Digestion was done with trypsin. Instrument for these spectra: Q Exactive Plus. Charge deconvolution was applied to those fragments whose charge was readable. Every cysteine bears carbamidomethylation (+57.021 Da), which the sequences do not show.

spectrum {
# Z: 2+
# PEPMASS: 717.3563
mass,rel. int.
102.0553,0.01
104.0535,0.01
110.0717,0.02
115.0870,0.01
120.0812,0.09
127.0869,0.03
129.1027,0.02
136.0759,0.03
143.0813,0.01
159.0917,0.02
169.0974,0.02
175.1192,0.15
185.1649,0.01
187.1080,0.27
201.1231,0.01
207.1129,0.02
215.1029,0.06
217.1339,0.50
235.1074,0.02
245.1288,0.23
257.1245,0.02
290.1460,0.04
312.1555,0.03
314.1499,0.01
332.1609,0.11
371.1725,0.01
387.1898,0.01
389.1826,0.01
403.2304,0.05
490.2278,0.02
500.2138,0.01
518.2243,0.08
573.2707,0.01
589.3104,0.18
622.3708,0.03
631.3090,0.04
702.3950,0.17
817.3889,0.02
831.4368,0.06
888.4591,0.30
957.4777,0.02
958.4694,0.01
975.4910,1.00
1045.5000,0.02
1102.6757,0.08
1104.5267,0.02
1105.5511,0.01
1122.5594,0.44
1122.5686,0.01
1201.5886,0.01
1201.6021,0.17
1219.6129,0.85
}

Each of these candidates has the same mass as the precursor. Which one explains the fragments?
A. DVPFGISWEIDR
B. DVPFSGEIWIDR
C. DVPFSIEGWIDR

Result: B, DVPFSGEIWIDR. In terms of matched b and y ions, the counts are 8 for A, 12 for B and 10 for C.

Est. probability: 99%
Ions assigned: 102.06 [imm. E], 120.08 [imm. F], 159.09 [imm. W], 175.12 [y1], 187.11 [a2], 207.11 [FS-CO internal], 215.10 [b2], 217.13 [PF-CO internal], 235.11 [FS internal], 245.13 [PF internal], 290.15 [y2], 312.16 [b3], 314.15 [PFS-H2O internal], 332.16 [PFS internal], 387.19 [SGEI internal], 389.18 [PFSG internal], 403.23 [y3], 518.22 [PFSGE internal], 589.31 [y4], 631.31 [PFSGEI internal], 702.40 [y5], 831.44 [y6], 888.46 [y7], 957.48 [y8-H2O], 958.47 [y8-NH3], 975.49 [y8], 1122.56 [y9], 1201.60 [y10-H2O], 1219.61 [y10]